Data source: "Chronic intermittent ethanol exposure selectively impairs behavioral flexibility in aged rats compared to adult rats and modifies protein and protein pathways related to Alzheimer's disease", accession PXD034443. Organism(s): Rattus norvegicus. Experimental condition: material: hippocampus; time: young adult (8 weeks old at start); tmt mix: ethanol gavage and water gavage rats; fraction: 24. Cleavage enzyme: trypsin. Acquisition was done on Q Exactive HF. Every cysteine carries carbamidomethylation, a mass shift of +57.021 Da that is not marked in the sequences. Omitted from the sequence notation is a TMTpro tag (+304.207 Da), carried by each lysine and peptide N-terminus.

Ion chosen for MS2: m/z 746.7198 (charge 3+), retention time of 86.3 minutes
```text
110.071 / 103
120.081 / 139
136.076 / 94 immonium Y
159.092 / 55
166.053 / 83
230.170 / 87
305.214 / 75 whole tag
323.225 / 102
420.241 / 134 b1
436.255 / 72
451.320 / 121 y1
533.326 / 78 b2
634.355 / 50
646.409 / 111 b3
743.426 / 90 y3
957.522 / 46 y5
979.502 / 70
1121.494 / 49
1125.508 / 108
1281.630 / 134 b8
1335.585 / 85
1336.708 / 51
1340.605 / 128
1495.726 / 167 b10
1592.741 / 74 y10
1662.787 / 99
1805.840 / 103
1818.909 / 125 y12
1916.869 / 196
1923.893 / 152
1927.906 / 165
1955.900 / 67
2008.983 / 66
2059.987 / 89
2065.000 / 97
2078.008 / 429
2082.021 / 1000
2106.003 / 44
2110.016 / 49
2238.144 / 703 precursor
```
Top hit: DLLTAYYDVDYEK, carrying a sodium ion in place of a proton (+21.982 Da) at an undetermined site
P(correct): 0.90
Runners-up: none found